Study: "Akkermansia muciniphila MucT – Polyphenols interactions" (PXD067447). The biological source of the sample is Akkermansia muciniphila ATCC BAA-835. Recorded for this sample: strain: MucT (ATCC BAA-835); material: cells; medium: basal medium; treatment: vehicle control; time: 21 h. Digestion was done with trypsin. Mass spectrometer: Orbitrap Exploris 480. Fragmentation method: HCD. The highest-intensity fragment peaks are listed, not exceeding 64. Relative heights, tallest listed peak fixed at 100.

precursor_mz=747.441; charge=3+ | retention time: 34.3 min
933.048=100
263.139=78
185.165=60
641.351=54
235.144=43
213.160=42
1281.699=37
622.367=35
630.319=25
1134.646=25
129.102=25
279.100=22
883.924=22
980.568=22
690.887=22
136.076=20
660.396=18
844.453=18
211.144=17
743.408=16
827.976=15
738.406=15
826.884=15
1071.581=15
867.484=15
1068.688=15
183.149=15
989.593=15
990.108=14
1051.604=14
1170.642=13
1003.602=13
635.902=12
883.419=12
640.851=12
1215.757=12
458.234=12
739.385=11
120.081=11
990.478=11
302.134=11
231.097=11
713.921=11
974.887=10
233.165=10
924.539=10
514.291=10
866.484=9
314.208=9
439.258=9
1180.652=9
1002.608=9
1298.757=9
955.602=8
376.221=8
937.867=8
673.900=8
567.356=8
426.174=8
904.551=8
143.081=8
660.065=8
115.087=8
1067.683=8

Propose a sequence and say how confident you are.
YVIPIIDKKVNLTITAGPER (confidence 99%)

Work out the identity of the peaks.
m/z 136.08: immonium Y
m/z 183.15: int IP-28
m/z 211.14: int IP
m/z 235.14: a2
m/z 263.14: b2
m/z 376.22: b3
m/z 439.26: int PIID
m/z 458.23: y4
m/z 622.37: y17^3+
m/z 630.32: y6
m/z 641.35: y12-17^2+
m/z 660.07: y18^3+
m/z 713.92: y13^2+
m/z 743.41: y7
m/z 827.98: y15^2+
m/z 844.45: y8
m/z 924.54: b8-18
m/z 933.05: y17^2+
m/z 980.57: y18-18^2+
m/z 989.59: y18^2+
m/z 1071.58: y10
m/z 1170.64: y11
m/z 1281.70: y12-17
m/z 1298.76: y12
Probable co-eluting peptide: IVTEALKKALFME, 2+, precursor 746.93. Ions: b2 213.16, y2 279.10, b3 314.21, b5 514.29, y7 866.48, b10 1067.68